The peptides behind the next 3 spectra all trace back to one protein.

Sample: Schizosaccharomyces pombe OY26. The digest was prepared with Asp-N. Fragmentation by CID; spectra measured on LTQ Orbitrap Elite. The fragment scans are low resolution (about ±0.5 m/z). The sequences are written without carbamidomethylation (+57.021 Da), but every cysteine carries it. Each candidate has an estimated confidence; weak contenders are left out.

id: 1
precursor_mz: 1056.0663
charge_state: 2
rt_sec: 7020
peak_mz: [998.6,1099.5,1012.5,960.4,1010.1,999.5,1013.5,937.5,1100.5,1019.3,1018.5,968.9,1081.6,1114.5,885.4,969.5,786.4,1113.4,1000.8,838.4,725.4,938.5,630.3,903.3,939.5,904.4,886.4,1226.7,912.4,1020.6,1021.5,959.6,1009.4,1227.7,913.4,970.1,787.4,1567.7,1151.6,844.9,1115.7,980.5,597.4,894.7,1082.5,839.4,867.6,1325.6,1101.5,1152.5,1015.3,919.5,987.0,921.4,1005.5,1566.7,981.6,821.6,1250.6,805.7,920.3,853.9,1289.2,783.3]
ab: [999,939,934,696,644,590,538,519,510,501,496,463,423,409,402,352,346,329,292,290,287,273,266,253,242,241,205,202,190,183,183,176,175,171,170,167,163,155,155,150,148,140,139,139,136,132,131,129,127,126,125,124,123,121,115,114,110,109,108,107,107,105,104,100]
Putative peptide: DKETGVGVVLTPEQIEQLVG - 0.99
Identified fragments: b6 (630.3); y7 or b8 (786.4); b9 (885.4); b9 isotope (886.4); b17 2+ (912.4); b10-H2O (980.5); b10-H2O isotope (981.6); b10 or y19 2+ (998.6); y9 (1012.5); y9 isotope (1013.5); b19 2+ (1018.5); b11-H2O (1081.6); b11 (1099.5); b11 isotope (1100.5); y10 (1113.4); y11 (1226.7); y11 isotope (1227.7); y12 or b13 (1325.6); b15 (1566.7)

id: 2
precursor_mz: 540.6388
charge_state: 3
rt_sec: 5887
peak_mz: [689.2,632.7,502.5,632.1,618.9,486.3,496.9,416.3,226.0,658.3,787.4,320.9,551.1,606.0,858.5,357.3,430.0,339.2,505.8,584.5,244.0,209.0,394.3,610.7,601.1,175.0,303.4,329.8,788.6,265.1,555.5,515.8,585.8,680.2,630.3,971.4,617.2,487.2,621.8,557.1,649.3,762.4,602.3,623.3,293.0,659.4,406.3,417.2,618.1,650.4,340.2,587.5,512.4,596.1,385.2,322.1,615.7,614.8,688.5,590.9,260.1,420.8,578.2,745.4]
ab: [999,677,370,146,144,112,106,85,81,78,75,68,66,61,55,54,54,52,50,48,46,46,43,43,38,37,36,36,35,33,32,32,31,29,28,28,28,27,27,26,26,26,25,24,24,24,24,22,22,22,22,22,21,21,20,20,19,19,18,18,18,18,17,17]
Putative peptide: DKLYELAEELIKR - 0.99
Identified fragments: y1 (175.0); b2-H2O (226.0); b2 (244.0); b3-H2O (339.2); b3 (357.3); y6 2+ (394.3); y3 (416.3); y8 2+ (486.3); y12 3+ (502.5); y4-NH3 (512.4); y10 2+ (632.7); b5 (649.3); y5 (658.3); y11 2+ (689.2); b6 (762.4); y6 (787.4); y7 (858.5); y8 (971.4)

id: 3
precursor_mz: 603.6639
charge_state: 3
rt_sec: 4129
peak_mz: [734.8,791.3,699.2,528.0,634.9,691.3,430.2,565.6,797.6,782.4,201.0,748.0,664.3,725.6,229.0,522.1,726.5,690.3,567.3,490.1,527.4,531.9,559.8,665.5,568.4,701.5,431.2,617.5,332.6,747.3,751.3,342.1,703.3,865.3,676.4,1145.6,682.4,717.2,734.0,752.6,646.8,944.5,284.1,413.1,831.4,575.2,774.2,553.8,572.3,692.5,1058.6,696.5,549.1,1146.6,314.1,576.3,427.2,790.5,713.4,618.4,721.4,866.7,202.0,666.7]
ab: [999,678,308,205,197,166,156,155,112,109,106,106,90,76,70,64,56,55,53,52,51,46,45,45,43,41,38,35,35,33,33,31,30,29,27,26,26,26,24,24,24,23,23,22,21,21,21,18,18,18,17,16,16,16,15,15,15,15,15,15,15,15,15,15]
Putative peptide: DLIAYRVLNSPHPRTG - 0.99
Identified fragments: a2 (201.0); b2 (229.0); y5 2+ (284.1); y6 2+ (332.6); b3 (342.1); y4 (430.2); y4 isotope (431.2); y14 3+ (528.0); y15 3+ (565.6); y5 (567.3); y11 2+ (617.5); y6 (664.3); y12 2+ (699.2); y13 2+ (734.8); y7 (751.3); y14-NH3 2+ or y14-H2O 2+ (782.4); y14 2+ (791.3); b7 (831.4); y8 (865.3); b8 (944.5); b9 (1058.6); b10 (1145.6); b10 isotope (1146.6)

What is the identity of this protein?
Probable glutamine--tRNA ligase (qrs1, Q9Y7Y8).

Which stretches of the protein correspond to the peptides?
DKETGVGVVLTPEQIEQLVG (113-132), DKLYELAEELIKR (339-351), DLIAYRVLNSPHPRTG (423-438).

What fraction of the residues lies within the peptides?
The coverage comes to 49 of 811 residues, or 6%.